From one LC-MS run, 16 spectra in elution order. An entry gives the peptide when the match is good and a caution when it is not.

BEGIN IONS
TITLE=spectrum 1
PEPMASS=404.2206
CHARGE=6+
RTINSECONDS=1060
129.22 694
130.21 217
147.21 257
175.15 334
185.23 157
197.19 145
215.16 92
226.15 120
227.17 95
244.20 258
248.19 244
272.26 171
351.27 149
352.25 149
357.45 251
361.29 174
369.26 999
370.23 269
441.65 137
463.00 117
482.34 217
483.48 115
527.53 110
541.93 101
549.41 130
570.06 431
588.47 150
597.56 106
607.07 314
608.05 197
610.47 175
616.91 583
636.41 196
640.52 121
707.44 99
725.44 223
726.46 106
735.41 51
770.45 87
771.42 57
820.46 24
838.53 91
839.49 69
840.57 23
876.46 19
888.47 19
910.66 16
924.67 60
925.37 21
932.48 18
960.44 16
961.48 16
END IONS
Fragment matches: none
Potential peptides: none found
Neutral mass: 2419.280 Da

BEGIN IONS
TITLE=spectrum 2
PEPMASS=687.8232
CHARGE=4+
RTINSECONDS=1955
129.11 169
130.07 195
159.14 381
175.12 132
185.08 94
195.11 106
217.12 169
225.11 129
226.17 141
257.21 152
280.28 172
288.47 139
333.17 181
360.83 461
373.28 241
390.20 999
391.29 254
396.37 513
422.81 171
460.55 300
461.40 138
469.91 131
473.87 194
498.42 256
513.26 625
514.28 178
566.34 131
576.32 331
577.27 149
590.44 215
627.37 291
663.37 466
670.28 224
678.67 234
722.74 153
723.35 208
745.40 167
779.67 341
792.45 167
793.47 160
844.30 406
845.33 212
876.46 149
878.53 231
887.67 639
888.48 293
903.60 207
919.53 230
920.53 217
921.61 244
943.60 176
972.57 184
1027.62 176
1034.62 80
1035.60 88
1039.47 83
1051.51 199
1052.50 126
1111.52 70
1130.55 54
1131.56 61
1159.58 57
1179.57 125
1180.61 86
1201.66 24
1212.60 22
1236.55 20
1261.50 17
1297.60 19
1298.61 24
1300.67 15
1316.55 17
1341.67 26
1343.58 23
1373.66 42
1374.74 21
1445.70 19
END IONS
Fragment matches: none
Potential peptides: unidentified
Neutral mass: 2747.264 Da

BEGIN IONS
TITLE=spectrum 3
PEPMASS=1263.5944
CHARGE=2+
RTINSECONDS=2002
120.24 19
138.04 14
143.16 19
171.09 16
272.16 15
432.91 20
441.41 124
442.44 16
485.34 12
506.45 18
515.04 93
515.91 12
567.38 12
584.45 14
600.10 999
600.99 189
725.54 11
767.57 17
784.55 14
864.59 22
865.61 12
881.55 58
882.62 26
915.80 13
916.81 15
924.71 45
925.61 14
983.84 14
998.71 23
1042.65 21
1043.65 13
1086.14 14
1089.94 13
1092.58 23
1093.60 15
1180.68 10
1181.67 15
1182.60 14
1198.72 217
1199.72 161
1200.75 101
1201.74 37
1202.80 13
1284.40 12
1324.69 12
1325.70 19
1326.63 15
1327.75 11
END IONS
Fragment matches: none
Potential peptides: none found
Neutral mass: 2525.174 Da

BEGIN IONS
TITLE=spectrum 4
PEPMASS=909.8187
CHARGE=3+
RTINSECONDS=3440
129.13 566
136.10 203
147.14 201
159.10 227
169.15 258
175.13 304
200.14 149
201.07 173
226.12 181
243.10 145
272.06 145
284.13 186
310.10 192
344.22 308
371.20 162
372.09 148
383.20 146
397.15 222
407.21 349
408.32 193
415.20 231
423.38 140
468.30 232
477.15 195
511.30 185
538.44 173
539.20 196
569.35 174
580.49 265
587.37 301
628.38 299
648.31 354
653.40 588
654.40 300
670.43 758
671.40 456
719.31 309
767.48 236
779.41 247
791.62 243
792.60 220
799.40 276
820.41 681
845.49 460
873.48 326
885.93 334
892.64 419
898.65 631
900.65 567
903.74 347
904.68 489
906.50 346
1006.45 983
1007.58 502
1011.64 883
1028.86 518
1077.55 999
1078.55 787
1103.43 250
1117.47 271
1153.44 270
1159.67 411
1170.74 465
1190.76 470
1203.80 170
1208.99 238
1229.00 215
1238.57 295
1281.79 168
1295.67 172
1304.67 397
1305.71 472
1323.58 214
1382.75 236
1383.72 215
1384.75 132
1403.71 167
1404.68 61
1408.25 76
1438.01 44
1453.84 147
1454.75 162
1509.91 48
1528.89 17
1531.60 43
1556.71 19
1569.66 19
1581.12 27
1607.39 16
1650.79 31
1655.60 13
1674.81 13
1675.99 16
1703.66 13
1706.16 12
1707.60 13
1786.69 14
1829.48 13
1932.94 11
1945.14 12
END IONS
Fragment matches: none
Potential peptides: no reliable match
Neutral mass: 2726.434 Da

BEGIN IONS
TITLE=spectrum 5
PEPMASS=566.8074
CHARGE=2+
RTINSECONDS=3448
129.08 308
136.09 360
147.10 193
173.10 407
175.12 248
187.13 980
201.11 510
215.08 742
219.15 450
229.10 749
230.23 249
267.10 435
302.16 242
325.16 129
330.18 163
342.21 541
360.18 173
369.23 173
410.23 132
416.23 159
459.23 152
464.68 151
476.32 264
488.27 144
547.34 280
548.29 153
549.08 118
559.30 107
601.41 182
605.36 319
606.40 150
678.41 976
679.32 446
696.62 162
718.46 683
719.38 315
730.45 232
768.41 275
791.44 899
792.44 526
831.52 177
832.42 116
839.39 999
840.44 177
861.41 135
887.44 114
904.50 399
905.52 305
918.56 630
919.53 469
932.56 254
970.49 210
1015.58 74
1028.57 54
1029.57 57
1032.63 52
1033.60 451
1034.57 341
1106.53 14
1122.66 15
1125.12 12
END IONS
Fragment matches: 129.08: y1-H2O; 147.10: y1; 187.13: a2; 215.08: b2; 302.16: b3; 416.23: y7^2; 459.23: y4-NH3; 476.32: y4; 605.36: y5; 606.40: y5 iso1; 718.46: y6; 719.38: y6 iso1; 831.52: y7; 832.42: y7 iso1; 918.56: y8; 919.53: y8 iso1; 1015.58: y9-H2O; 1033.60: y9; 1034.57: y9 iso1
Potential peptides:
1. VDSLLESLEK, 0.95
Monoisotopic mass: 1131.6023 Da
Neutral mass: 1131.600 Da
Residues the ladder does not order: S7-E9

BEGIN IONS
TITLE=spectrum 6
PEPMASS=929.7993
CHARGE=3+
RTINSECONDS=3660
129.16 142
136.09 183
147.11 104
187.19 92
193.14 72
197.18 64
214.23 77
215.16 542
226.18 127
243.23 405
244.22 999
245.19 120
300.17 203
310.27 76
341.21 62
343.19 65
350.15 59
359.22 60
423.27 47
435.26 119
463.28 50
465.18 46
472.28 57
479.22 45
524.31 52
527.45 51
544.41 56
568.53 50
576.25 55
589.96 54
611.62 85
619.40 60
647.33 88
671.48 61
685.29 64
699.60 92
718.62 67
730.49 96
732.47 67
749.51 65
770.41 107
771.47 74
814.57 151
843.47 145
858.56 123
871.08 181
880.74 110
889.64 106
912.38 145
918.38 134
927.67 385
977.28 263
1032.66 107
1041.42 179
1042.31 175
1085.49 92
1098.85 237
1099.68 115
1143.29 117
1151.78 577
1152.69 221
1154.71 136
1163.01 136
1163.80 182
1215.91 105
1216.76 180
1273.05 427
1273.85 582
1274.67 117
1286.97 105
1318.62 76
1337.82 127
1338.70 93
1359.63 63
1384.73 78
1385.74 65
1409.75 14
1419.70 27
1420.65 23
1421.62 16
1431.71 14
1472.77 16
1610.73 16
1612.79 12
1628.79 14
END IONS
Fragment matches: 129.16: y1-H2O; 136.09: imm Y; 147.11: y1; 215.16: a2; 226.18: y2-H2O or b2-NH3; 243.23: b2; 244.22: y2; 300.17: b3; 310.27: y5^2; 341.21: y3-H2O; 359.22: y3; 435.26: a4; 463.28: b4; 472.28: y4; 619.40: y5; 699.60: y13^2; 730.49: y6-NH3; 814.57: y15^2; 871.08: y16^2; 918.38: y8; 927.67: y17^2; 977.28: y18^2; 1041.42: y19^2; 1085.49: b20^2; 1098.85: y20^2; 1163.01: y21^2; 1273.05: y23^2 or b23^2; 1337.82: y24^2
Potential peptides:
1. IEGYEDQVLITEHGDLGNGKFLDPK, 0.99
Monoisotopic mass: 2786.3763 Da
Neutral mass: 2786.376 Da
Residues the ladder does not order: T11-E12, H13-G17, N18-K20

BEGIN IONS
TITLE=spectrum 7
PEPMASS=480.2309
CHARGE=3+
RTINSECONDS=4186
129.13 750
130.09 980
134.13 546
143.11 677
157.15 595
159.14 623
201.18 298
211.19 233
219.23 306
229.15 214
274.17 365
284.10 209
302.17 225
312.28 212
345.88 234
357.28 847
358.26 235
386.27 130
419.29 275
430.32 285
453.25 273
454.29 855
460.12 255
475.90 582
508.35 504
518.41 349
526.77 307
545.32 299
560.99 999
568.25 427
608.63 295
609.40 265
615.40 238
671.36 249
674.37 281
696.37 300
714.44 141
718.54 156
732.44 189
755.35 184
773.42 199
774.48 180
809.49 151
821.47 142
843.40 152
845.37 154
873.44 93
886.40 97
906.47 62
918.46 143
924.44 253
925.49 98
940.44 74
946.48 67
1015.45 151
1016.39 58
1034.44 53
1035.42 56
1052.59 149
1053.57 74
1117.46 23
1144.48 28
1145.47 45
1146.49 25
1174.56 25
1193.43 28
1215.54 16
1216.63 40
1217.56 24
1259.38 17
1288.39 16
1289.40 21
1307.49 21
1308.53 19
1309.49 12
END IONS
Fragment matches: none
Potential peptides: none found
Neutral mass: 1437.671 Da

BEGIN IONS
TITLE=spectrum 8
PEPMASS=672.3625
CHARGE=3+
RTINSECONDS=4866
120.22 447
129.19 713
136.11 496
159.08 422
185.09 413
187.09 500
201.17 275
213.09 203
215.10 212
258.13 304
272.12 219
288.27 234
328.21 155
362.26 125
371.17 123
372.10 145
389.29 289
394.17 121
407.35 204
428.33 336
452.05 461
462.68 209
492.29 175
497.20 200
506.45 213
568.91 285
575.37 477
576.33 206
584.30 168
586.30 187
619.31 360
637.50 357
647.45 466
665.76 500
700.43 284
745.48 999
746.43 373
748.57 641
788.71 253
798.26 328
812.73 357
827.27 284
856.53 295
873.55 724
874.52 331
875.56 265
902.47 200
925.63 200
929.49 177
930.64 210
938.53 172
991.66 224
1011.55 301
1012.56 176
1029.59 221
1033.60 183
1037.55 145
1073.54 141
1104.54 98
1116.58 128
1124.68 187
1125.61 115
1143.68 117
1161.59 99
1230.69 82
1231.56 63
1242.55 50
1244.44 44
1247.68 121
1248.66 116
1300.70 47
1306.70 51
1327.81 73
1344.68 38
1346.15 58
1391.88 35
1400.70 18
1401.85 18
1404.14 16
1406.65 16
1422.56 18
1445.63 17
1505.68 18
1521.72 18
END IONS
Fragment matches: 120.22: imm F; 159.08: imm W; 185.09: b2; 288.27: y2; 328.21: b6^2; 389.29: y3; 428.33: b8^2; 462.68: b9-H2O^2; 506.45: b10-H2O^2; 575.37: y4; 576.33: y4 iso1; 745.48: y6; 746.43: y6 iso1; 856.53: y7-NH3; 873.55: y7; 874.52: y7 iso1; 1011.55: b10-H2O; 1012.56: b10-H2O iso1; 1029.59: b10; 1073.54: y9; 1143.68: y10-NH3; 1230.69: y11-NH3; 1231.56: y11-NH3 iso1; 1247.68: y11; 1248.66: y11 iso1; 1327.81: b13
Potential peptides:
1. SPVFSHLSSSLQGLWTIR, 0.99
Monoisotopic mass: 2014.0636 Da
Neutral mass: 2014.066 Da
Residues the ladder does not order: S1-P2, V3-H6, I17-R18

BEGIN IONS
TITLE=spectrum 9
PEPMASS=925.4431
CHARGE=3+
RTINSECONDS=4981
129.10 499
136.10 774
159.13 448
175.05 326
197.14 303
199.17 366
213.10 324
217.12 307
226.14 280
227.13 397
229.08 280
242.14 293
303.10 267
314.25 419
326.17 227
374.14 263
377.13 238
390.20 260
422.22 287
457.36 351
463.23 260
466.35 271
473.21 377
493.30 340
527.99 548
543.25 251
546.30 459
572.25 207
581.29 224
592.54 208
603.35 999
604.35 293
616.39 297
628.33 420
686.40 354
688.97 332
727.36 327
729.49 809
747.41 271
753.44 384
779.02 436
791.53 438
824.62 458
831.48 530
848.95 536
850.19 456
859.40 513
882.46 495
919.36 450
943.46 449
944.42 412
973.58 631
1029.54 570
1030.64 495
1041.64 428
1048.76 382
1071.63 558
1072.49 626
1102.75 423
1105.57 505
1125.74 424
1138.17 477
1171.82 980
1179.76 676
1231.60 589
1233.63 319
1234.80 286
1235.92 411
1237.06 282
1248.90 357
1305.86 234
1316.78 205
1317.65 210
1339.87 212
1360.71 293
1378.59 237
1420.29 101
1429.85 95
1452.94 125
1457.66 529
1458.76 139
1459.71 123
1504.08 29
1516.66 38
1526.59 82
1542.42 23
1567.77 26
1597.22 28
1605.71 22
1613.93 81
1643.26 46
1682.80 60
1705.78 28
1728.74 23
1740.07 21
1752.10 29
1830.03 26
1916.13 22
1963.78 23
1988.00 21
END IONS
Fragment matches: 129.10: y1-H2O; 136.10: imm Y; 197.14: b2; 229.08: b4^2; 422.22: y4; 457.36: b4; 493.30: y5; 572.25: b11^2; 616.39: y11^2; 729.49: y13^2; 753.44: y7; 882.46: y8; 919.36: precursor-H2O^3; 943.46: b9; 1029.54: y9; 1072.49: b10; 1231.60: y11; 1305.86: b25-H2O^2; 1317.65: b13; 1360.71: y12; 1457.66: y13; 1458.76: y13 iso1; 1728.74: b17-NH3
Potential peptides:
1. VPPYVNTATEASSPESDFEFIASSTK, 0.90
Monoisotopic mass: 2773.2970 Da
Neutral mass: 2773.307 Da
Residues the ladder does not order: V1-P2, P3-Y4, V5-T9, S16-D17, F20-I21, S23-K26

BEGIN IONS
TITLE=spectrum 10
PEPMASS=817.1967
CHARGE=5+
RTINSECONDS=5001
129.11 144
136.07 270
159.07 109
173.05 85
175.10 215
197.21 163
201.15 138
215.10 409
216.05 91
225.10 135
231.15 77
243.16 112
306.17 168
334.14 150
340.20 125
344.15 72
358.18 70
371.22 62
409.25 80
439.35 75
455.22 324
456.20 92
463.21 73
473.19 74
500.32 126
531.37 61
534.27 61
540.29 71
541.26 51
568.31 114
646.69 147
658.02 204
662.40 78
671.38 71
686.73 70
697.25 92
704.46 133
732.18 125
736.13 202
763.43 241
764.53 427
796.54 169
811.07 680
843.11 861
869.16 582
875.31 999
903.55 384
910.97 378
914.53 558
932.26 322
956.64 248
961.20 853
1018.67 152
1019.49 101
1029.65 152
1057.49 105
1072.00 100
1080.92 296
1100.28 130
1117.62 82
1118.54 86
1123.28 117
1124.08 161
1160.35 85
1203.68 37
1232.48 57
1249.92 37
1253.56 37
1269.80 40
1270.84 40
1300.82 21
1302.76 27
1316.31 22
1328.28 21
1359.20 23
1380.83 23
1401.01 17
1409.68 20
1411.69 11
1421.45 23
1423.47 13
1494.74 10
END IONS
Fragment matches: 129.11: y1-H2O; 136.07: imm Y; 159.07: imm W; 215.10: a2; 225.10: b2-H2O; 243.16: b2; 340.20: b3-H2O; 358.18: b3; 455.22: b4-H2O; 456.20: b4-H2O iso1; 473.19: b4; 500.32: y8^2; 531.37: y4; 568.31: b5-H2O; 646.69: y10^2; 662.40: y5; 686.73: y17^3; 697.25: b6-H2O; 763.43: y6; 796.54: y13^2; 843.11: b13^2 or y22^3; 1018.67: y26^3; 1029.65: y17^2 or b8; 1080.92: y27^3; 1123.28: y28^3; 1253.56: b10-NH3; 1270.84: b10
Potential peptides:
1. ELDDLEQWIQEREVVAASHELGQDYEHVTMLRDK, 0.90
Monoisotopic mass: 4080.9487 Da
Neutral mass: 4080.947 Da
Residues the ladder does not order: E1-L2, L5-E6, I9-Q10, E11-A17, S18-L21, G22-D24, Y25-E26, H27-V28, L31-K34

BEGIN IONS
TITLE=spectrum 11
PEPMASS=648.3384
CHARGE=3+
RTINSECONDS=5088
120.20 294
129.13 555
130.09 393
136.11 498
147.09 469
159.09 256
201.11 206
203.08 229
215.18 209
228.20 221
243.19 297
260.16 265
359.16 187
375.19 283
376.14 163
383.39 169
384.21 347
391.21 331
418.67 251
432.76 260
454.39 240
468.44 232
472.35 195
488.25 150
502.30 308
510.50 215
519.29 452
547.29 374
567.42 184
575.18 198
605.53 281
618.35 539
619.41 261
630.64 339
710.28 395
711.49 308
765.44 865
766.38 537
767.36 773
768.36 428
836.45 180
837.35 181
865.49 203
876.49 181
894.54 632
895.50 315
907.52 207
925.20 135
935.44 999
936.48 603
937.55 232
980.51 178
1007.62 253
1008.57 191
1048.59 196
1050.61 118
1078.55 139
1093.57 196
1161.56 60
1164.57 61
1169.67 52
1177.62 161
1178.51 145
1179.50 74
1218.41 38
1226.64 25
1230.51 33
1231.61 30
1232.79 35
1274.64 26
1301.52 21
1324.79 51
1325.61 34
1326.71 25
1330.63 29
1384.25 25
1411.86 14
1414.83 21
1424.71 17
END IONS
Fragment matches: none
Potential peptides: not identified
Neutral mass: 1941.993 Da

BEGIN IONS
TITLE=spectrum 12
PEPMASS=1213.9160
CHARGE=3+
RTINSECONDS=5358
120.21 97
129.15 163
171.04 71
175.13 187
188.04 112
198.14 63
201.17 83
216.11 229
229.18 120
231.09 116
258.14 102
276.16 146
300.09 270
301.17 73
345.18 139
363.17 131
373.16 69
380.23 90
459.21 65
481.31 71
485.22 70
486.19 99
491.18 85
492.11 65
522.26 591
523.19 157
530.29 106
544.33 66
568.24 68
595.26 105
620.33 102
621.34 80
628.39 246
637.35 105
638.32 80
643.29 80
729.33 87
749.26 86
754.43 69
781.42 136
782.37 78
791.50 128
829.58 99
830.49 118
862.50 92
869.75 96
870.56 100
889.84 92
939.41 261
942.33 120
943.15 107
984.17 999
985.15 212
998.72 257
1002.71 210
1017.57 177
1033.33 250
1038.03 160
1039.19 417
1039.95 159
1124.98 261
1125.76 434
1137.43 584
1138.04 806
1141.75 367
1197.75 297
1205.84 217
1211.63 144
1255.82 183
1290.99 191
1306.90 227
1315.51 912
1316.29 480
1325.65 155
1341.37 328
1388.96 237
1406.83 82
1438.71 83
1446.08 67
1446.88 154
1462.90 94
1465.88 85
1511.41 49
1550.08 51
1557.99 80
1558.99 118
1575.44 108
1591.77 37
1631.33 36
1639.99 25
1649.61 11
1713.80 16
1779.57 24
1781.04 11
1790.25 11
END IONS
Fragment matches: 120.21: imm F; 129.15: y1-H2O; 188.04: a2; 216.11: b2; 345.18: b3-H2O; 363.17: b3; 481.31: y5; 491.18: b4; 595.26: y6; 620.33: b5; 749.26: b6; 754.43: y15^2; 781.42: y7; 782.37: y7 iso1; 889.84: y18^2; 939.41: y9; 1002.71: y20^2; 1038.03: y21^2; 1124.98: y23^2; 1315.51: y27^2; 1388.96: y28^2; 1446.08: y29^2; 1575.44: y31^2
Potential peptides:
1. NTFQEEDFPALVSSAPKPSSAPSSLISAWNSGCSK, 0.90
Monoisotopic mass: 3638.7199 Da
Neutral mass: 3638.726 Da
Residues the ladder does not order: N1-T2, P9-V12, P16-K17, P18-S20, A21-I26, S27-A28, S31-K35

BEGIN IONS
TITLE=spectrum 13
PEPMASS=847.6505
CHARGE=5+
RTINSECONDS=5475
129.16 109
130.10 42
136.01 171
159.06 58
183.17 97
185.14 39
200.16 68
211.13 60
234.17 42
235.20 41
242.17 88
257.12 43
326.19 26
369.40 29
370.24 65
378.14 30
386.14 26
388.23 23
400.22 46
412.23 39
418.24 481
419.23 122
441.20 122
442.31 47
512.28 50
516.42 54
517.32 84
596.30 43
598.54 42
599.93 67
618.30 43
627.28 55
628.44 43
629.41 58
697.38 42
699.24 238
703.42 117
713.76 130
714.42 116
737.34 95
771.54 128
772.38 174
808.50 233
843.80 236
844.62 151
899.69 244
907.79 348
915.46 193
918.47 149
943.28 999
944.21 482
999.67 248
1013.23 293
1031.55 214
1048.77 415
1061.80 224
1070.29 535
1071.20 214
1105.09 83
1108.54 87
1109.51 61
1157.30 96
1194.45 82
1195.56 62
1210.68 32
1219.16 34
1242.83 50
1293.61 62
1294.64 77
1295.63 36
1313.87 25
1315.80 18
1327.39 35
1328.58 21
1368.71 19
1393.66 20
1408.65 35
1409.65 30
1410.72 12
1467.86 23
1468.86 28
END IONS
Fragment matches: none
Potential peptides: unidentified
Neutral mass: 4233.216 Da

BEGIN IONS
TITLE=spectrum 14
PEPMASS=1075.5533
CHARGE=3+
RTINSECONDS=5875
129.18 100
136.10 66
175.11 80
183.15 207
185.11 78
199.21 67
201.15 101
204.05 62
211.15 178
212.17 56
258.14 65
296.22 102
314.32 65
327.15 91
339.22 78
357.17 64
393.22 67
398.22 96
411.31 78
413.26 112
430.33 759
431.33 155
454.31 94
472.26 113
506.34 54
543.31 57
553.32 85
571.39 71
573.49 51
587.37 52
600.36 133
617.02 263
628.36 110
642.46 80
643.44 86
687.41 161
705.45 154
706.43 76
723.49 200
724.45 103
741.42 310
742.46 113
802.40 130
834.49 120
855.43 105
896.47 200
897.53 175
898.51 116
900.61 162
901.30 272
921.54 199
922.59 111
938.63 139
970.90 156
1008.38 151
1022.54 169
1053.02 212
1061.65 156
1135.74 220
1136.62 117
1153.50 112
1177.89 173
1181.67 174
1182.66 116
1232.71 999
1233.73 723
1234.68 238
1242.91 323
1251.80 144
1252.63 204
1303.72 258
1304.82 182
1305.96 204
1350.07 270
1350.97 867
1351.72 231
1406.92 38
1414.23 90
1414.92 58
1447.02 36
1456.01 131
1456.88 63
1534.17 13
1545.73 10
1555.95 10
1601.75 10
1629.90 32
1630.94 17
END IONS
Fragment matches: 175.11: y1; 258.14: y2-H2O; 357.17: b4-H2O; 413.26: y4-NH3; 430.33: y4; 431.33: y4 iso1; 454.31: b5-H2O; 472.26: b5; 553.32: b6-H2O; 571.39: b6; 600.36: y6; 617.02: y12^2; 628.36: b7; 687.41: y7; 723.49: b8-H2O or y15^2; 741.42: b8; 742.46: b8 iso1; 834.49: y8; 921.54: y9; 922.59: y9 iso1; 1022.54: y10; 1135.74: y11; 1136.62: y11 iso1; 1232.71: y12; 1233.73: y12 iso1; 1242.91: y26^2; 1303.72: y13; 1304.82: y13 iso1; 1447.02: b31^2; 1629.90: y17; 1630.94: y17 iso1
Potential peptides:
1. VSTSPVGLPSIDPSGNSPSAAAPLTSFSGIPGTR, 0.98
Monoisotopic mass: 3223.6361 Da
Neutral mass: 3223.638 Da
Residues the ladder does not order: V1-P5, P9-S17, P18-A21, G29-I30, G32-T33

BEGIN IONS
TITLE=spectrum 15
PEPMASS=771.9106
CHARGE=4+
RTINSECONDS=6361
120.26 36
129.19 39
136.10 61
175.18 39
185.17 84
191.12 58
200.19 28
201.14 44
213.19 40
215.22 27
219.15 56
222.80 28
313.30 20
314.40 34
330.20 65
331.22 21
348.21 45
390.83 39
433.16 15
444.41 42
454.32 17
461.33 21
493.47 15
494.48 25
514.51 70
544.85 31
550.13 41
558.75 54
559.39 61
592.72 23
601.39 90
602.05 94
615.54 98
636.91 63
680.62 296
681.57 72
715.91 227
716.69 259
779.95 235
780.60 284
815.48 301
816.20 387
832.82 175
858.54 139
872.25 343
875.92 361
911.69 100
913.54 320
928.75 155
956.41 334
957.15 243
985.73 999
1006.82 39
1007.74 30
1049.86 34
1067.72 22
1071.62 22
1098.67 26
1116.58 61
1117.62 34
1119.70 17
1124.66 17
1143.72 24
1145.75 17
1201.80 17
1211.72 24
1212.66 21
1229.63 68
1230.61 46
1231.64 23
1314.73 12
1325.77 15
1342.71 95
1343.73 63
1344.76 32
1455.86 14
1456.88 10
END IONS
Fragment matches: 175.18: y1; 191.12: a2; 201.14: b2-H2O; 219.15: b2; 222.80: y3^2; 330.20: b3-H2O; 348.21: b3; 444.41: y3; 461.33: b4; 494.48: b8^2; 544.85: y9^2; 558.75: b9^2; 559.39: y4; 601.39: y10^2; 615.54: b10^2; 636.91: y11^2; 680.62: y12^2; 715.91: y13^2; 779.95: y14^2; 815.48: y15^2; 832.82: y22^3; 872.25: y16^2; 875.92: y23^3; 913.54: y24^3; 928.75: y17^2; 956.41: y25^3; 1049.86: y19^2; 1071.62: y9-NH3; 1098.67: b9-H2O; 1116.58: b9; 1117.62: b9 iso1; 1229.63: b10; 1230.61: b10 iso1; 1342.71: b11; 1343.73: b11 iso1; 1455.86: b12; 1456.88: b12 iso1
Potential peptides:
1. MSELEQLRELLLAQASALQNAESDRLR, 0.99
Monoisotopic mass: 3083.6033 Da
Neutral mass: 3083.613 Da
Residues the ladder does not order: M1-S2, Q6-R8, Q19-S23, R25-L26

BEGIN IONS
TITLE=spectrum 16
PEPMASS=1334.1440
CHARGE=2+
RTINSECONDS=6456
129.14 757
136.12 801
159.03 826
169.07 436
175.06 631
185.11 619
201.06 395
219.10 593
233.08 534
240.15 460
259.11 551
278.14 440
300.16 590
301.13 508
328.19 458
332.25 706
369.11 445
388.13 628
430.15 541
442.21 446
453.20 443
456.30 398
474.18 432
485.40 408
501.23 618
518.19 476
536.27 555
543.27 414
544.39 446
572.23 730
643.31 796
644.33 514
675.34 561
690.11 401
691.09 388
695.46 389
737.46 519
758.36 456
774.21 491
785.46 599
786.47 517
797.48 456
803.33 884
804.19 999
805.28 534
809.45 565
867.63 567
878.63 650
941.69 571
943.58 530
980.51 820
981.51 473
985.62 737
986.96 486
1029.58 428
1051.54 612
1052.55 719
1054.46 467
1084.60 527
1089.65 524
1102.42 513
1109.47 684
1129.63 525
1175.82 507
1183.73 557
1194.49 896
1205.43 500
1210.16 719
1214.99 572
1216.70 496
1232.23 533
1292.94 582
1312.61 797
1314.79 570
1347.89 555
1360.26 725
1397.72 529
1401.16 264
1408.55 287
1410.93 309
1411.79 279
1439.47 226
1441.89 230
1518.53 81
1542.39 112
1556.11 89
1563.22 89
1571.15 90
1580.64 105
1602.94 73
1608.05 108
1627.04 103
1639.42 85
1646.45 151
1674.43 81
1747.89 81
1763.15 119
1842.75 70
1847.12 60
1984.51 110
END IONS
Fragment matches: none
Potential peptides: none found
Neutral mass: 2666.273 Da

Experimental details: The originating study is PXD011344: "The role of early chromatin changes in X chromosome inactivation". The sample originates from Mus musculus. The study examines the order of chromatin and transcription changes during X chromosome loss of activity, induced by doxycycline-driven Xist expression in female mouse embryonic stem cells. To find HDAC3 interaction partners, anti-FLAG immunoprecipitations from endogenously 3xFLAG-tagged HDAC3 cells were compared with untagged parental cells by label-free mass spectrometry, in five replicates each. Conditions of this sample: strain: TX1072 female embryonic stem cell line or derived clone; material: embryonic stem cell nuclear extract; extract: anti-FLAG immunoprecipitation, on-bead digest. The peptides come from proteins digested with trypsin. Instrument: Orbitrap Fusion; fragmentation: HCD. MS2 resolution: low (0.5 m/z tolerance).